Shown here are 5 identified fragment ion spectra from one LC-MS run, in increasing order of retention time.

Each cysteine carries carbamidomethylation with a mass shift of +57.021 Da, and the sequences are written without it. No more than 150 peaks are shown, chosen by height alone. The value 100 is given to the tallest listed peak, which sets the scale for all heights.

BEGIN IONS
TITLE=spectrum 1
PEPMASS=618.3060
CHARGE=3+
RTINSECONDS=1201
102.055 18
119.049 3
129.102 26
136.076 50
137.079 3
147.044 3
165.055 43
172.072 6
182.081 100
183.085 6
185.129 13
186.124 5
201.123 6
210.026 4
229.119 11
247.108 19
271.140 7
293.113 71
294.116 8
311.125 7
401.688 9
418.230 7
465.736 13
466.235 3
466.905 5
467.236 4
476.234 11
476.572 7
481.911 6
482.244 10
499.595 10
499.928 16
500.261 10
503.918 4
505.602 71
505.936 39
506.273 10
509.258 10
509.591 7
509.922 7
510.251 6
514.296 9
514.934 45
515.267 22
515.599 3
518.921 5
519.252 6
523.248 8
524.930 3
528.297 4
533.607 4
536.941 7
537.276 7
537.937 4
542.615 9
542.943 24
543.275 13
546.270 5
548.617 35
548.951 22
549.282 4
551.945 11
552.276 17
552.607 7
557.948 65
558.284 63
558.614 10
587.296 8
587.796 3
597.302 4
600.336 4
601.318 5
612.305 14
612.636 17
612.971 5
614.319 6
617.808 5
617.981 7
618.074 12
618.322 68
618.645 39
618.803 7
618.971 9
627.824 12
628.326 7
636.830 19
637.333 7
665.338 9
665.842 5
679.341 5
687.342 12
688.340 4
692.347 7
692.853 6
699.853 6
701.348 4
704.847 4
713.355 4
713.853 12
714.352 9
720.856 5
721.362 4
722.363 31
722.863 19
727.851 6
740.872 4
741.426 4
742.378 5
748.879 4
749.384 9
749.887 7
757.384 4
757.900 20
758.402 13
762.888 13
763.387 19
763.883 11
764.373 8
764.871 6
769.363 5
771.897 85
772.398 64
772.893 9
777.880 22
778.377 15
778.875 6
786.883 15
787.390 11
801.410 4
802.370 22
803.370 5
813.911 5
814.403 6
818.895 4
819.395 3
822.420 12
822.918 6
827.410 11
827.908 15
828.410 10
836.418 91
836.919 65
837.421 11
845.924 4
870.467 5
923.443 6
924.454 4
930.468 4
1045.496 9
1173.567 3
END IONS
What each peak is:
y1: 182.081
y2: 311.125
y8: 923.443
b6: 687.342
b7: 802.370
b7++: 401.688
b8: 930.468
b8++: 465.736
b9: 1045.496
b9++: 523.248
b10++: 587.296
b11++: 636.830
b12++: 665.338
b13++: 722.363
b14++: 771.897
b15++: 836.418
y2-H2O: 293.113
b5-NH3++: 271.140
b11-H2O++: 627.824
b13-H2O++: 713.355
b13-NH3++: 713.853
b14-H2O++: 762.888
b14-NH3++: 763.387
b15-H2O++: 827.410
b15-NH3++: 827.908
parent-H2O+++: 612.305
parent-NH3+++: 612.636
int(GN): 172.072
int(GK): 186.124
int(VE-CO): 201.123
int(VE): 229.119
E immonium: 102.055
Y immonium: 136.076
Y immonium 13C: 137.079
y1 13C: 183.085
y2-H2O 13C: 294.116
b8++ 13C: 466.235
b10++ 13C: 587.796
parent-NH3+++ 13C: 612.971
b11-H2O++ 13C: 628.326
b11++ 13C: 637.333
b12++ 13C: 665.842
b6 13C: 688.340
b13-NH3++ 13C: 714.352
b13++ 13C: 722.863
b14-NH3++ 13C: 763.883
b14++ 13C: 772.398
b14++ 13C2: 772.893
b7 13C: 803.370
b15-NH3++ 13C: 828.410
b15++ 13C: 836.919
b15++ 13C2: 837.421
y8 13C: 924.454
ID: TGKRDEDKDKVGNVEY (prob. 0.99)
Modified residues: none; Chemical formula: C77H125N23O30; Mass error: -0.1 ppm; Cleavage: one end was not made by the enzyme; Residues the ladder does not order: T1-E6

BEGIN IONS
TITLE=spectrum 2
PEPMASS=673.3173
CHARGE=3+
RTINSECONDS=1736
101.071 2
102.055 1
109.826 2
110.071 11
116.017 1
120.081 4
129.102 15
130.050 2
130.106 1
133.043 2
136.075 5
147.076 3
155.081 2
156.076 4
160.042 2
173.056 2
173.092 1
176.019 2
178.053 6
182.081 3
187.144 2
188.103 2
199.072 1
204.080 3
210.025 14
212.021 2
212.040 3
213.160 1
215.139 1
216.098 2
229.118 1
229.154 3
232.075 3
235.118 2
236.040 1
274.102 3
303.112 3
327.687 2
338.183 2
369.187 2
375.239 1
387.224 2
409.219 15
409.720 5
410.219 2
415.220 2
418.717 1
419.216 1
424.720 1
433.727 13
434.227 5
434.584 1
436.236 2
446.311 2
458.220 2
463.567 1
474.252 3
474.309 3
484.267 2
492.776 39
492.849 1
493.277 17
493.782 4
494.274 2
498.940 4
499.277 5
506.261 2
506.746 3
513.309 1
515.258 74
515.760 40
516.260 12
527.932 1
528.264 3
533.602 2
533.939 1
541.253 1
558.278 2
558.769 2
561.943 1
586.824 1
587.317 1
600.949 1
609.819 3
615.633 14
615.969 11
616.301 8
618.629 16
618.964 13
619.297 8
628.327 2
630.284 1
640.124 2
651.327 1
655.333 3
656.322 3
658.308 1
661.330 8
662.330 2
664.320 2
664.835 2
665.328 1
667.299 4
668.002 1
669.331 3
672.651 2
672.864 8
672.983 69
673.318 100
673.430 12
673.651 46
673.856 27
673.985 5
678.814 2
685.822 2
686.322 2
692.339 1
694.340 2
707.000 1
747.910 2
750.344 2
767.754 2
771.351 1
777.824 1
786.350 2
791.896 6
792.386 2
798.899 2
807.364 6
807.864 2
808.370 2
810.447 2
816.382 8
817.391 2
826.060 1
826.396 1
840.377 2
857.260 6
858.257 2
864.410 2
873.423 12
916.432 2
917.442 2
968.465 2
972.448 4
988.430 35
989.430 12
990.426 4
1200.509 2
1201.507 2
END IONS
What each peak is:
y1: 182.081
y2: 338.183
y5: 661.330
y6++: 409.219
y8++: 515.258
y11++: 694.340
y15+++: 615.633
b2: 173.056
b3: 274.102
b6: 630.284
b9: 988.430
b11: 1200.509
b12++: 678.814
b15++: 840.377
y7-NH3++: 458.220
y8-H2O++: 506.261
y8-NH3++: 506.746
y11-NH3++: 685.822
y12-NH3++: 750.344
y13-NH3++: 807.364
parent-NH3+++: 667.299
parent+++: 672.983
int(RDP): 369.187
int(PDRPPE): 692.339
E immonium: 102.055
Y immonium: 136.075
y6++ 13C: 409.720
y6++ 13C2: 410.219
y8++ 13C: 515.760
y8++ 13C2: 516.260
y15+++ 13C: 615.969
y15+++ 13C2: 616.301
y5 13C: 662.330
parent+++ 13C: 673.318
parent+++ 13C2: 673.651
parent+++ 13C3: 673.985
y11-NH3++ 13C: 686.322
y13-NH3++ 13C: 807.864
y13-NH3++ 13C2: 808.370
b9 13C: 989.430
b9 13C2: 990.426
b11 13C: 1201.507
ID: GDTLNESRDPDRPPERY isolated at M+1 (prob. 0.99)
Modified residues: none; Chemical formula: C83H129N27O32; Residues the ladder does not order: G1-D2, L4-E6, S7-D9, P10-D11, P13-E15

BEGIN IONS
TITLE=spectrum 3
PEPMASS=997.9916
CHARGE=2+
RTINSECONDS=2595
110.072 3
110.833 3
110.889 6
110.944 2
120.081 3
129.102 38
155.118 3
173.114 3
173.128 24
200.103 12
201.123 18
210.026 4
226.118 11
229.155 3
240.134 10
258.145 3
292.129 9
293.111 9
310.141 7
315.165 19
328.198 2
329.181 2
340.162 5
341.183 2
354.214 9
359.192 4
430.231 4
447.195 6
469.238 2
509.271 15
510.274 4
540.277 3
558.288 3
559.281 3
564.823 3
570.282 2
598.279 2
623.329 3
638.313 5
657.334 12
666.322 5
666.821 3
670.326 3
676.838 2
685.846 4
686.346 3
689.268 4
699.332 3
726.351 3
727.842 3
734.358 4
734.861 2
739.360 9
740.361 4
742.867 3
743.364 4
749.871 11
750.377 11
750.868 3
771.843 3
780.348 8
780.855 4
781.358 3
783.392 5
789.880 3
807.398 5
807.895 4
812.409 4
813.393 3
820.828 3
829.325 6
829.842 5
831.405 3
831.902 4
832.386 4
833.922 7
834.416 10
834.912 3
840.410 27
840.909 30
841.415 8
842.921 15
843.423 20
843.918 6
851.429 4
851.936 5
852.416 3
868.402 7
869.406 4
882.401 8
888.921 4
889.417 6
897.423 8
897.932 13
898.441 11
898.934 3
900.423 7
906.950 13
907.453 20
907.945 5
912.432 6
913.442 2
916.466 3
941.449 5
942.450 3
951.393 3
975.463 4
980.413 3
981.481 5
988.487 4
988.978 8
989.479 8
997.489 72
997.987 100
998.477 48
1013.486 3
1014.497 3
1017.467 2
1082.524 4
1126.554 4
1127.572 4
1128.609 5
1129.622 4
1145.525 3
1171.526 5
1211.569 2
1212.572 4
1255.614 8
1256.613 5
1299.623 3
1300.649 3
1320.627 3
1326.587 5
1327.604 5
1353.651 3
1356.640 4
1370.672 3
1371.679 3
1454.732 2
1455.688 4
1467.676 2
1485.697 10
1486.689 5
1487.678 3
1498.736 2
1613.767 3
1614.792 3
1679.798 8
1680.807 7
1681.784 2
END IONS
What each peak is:
y2: 310.141
y4: 509.271
y5: 638.313
y6: 739.360
y7: 868.402
y8: 981.481
y9: 1082.524
y10: 1211.569
y11: 1326.587
y12++: 727.842
y14: 1679.798
y14++: 840.410
y15++: 897.423
b2: 201.123
b3: 315.165
b5: 540.277
b7: 783.392
b8: 912.432
b9: 1013.486
b10: 1126.554
b11: 1255.614
b12: 1356.640
b13: 1485.697
b13++: 743.364
b14: 1613.767
b14++: 807.398
b15++: 842.921
b16++: 906.950
y2-H2O: 292.129
y2-NH3: 293.111
y14-H2O++: 831.405
y14-NH3++: 831.902
y15-NH3++: 888.921
b12-NH3++: 670.326
b13-H2O: 1467.676
b13-H2O++: 734.358
b15-H2O++: 833.922
b15-NH3++: 834.416
b16-H2O++: 897.932
a2: 173.128
parent-H2O++: 988.487
parent-NH3++: 988.978
parent++: 997.489
int(AQ): 200.103
int(PQ): 226.118
int(EK-H2O): 240.134
int(EK): 258.145
int(KAQ): 328.198
int(EKA): 329.181
int(NPQ): 340.162
int(TEK-H2O): 341.183
int(PQK): 354.214
int(TEK): 359.192
int(TEKA): 430.231
int(PQKD): 469.238
int(PQKDE): 598.279
int(PQKDET): 699.332
y4 13C: 510.274
b13-H2O++ 13C: 734.861
y6 13C: 740.361
b14++ 13C: 807.895
b15-NH3++ 13C: 834.912
y14++ 13C: 840.909
y14++ 13C2: 841.415
b15++ 13C: 843.423
b15++ 13C2: 843.918
y7 13C: 869.406
y15-NH3++ 13C: 889.417
b16-H2O++ 13C: 898.441
b16++ 13C: 907.453
b8 13C: 913.442
parent-NH3++ 13C: 989.479
parent++ 13C: 997.987
b9 13C: 1014.497
y10 13C: 1212.572
b11 13C: 1256.613
b13 13C: 1486.689
y14 13C: 1680.807
ID: SINPQKDETLETEKAQY isolated at M+1 (prob. 0.99)
Modified residues: none; Chemical formula: C85H136N22O33; Residues the ladder does not order: S1-I2, P4-Q5

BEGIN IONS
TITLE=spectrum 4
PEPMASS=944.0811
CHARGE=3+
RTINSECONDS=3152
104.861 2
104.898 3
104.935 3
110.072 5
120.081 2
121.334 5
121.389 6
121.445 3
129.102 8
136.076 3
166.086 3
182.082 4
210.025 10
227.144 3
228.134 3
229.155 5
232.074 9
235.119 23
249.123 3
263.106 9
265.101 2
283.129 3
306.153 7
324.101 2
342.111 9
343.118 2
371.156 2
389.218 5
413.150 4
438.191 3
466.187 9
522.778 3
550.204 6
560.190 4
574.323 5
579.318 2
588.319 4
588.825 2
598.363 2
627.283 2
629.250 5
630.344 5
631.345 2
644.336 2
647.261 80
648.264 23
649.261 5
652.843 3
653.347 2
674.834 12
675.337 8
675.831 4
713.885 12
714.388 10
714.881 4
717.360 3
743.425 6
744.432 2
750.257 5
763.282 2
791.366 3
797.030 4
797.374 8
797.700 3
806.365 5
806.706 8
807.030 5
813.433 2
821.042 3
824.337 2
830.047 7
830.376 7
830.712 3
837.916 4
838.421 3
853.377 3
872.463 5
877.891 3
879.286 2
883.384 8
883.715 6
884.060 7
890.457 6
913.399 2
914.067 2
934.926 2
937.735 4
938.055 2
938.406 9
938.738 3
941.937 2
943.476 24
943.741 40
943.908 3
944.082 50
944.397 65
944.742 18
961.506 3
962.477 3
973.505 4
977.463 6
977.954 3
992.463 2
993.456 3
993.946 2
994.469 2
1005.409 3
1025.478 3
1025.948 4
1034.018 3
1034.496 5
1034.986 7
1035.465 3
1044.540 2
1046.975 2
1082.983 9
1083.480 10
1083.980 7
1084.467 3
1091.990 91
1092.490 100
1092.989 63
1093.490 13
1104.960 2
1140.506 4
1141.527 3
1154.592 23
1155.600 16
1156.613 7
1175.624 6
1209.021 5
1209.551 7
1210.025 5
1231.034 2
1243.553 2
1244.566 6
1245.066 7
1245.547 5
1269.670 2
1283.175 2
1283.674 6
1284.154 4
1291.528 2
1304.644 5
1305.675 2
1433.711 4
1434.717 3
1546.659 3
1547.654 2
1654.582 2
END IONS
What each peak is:
y1: 182.082
y2: 342.111
y3: 413.150
y4: 550.204
y5: 647.261
y8: 1005.409
y12++: 763.282
y13: 1654.582
b5: 598.363
b7: 890.457
b8: 961.506
b10: 1175.624
b10++: 588.319
b11++: 652.843
b12: 1433.711
b12++: 717.360
b13++: 797.374
b17++: 1034.496
b18++: 1091.990
b19++: 1140.506
b20++: 1209.021
b21++: 1244.566
y2-H2O: 324.101
b6-H2O: 743.425
b7-H2O: 872.463
b9-H2O: 1044.540
b9-H2O++: 522.778
b10-H2O++: 579.318
b11-NH3++: 644.336
b17-H2O++: 1025.478
b17-NH3++: 1025.948
b18-H2O++: 1082.983
parent-H2O+++: 937.735
parent-NH3+++: 938.055
parent+++: 943.741
int(CA): 232.074
int(PH): 235.119
int(PHA): 306.153
int(PHAC): 466.187
H immonium: 110.072
Y immonium: 136.076
b10++ 13C: 588.825
y5 13C: 648.264
y5 13C2: 649.261
b11++ 13C: 653.347
b6-H2O 13C: 744.432
parent+++ 13C: 944.082
b18-H2O++ 13C: 1083.480
b18-H2O++ 13C2: 1083.980
b18++ 13C: 1092.490
b18++ 13C2: 1092.989
b18++ 13C3: 1093.490
b21++ 13C: 1245.066
b12 13C: 1434.717
ID: RLAKEYEATLEECCAKDDPHACY isolated at M+1 (prob. 0.99)
Modified residues: only the fixed ones; Chemical formula: C118H181N33O42S3; Residues the ladder does not order: R1-E5, Y6-E7, T9-L10, C14-A15, K16-D17

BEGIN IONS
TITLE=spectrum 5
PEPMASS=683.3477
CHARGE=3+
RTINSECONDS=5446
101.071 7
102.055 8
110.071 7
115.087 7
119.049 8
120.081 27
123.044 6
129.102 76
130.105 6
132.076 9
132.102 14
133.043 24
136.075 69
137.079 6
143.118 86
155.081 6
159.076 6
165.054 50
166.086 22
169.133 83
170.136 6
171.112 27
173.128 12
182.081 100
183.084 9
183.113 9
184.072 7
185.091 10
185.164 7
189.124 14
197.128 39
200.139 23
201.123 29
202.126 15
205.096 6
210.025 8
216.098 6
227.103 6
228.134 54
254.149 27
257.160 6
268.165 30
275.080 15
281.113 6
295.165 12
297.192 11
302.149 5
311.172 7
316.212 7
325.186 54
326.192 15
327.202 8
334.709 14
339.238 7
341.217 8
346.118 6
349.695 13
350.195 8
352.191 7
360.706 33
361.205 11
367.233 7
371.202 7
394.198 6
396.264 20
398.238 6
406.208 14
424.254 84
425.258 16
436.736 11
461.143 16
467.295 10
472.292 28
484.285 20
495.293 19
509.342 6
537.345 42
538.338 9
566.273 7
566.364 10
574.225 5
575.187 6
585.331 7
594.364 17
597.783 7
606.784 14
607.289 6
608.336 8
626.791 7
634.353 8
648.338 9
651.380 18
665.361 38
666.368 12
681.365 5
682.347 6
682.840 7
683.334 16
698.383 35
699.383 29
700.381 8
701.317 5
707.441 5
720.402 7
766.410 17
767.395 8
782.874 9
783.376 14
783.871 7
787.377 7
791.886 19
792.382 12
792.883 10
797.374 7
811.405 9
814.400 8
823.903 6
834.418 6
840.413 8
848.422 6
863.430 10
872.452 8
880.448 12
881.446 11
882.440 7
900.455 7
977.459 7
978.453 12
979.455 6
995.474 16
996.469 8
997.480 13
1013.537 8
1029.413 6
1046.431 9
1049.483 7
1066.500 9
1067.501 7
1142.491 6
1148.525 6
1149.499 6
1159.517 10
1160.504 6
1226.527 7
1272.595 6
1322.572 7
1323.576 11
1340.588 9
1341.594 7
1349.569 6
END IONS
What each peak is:
y1: 182.081
y2: 295.165
y5: 608.336
y6: 665.361
y7: 766.410
y8: 880.448
y9: 995.474
y12: 1340.588
b2: 171.112
b3: 268.165
b4: 367.233
b5: 424.254
b6: 495.293
b7: 594.364
b8: 707.441
y6-NH3: 648.338
y8-NH3: 863.430
y9-H2O: 977.459
y9-NH3: 978.453
y10-NH3: 1049.483
y12-H2O: 1322.572
y12-NH3: 1323.576
b17-NH3++: 811.405
a2: 143.118
a4: 339.238
a6: 467.295
a7: 566.364
int(VGA): 228.134
int(PVG): 254.149
int(GAK): 257.160
int(PVGA): 325.186
int(VIN): 327.202
int(GAVI): 341.217
int(NCA): 346.118
int(GAKN): 371.202
int(AVIN): 398.238
int(NCAD): 461.143
C(cam) immonium: 133.043
Y immonium: 136.075
Y immonium 13C: 137.079
y1 13C: 183.084
int(PVGA) 13C: 326.192
b5 13C: 425.258
y6 13C: 666.368
y8 13C: 881.446
y9-NH3 13C: 979.455
y9 13C: 996.469
y12 13C: 1341.594
ID: GLPVGAVINCADNTGAKNLY isolated at M+1 (prob. 0.99)
Modified residues: only the fixed ones; Chemical formula: C88H143N25O29S; Residues the ladder does not order: G1-L2, N9-A11, A16-N18

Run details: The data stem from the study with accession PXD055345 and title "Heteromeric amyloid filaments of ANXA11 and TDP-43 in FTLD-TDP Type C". This sample is of Homo sapiens origin. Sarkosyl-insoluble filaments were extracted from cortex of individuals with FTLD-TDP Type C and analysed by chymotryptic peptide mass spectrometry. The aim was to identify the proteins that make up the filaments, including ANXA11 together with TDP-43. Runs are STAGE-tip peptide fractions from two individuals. Sarkosyl-insoluble filaments, HFIP disassembly, urea, reduction/alkylation, chymotrypsin digestion, STAGE-tip fractionation (5-60% MeCN), nanoLC C18, Q Exactive Plus, DDA top15. Recorded for this sample: material: prefrontal cortex, sarkosyl-insoluble filament extract; clinical group: FTLD-TDP type C; extract: sarkosyl-insoluble, chymotrypsin digest; fraction: 1. Digestion was done with chymotrypsin. Data were collected with HCD fragmentation on Q Exactive Plus.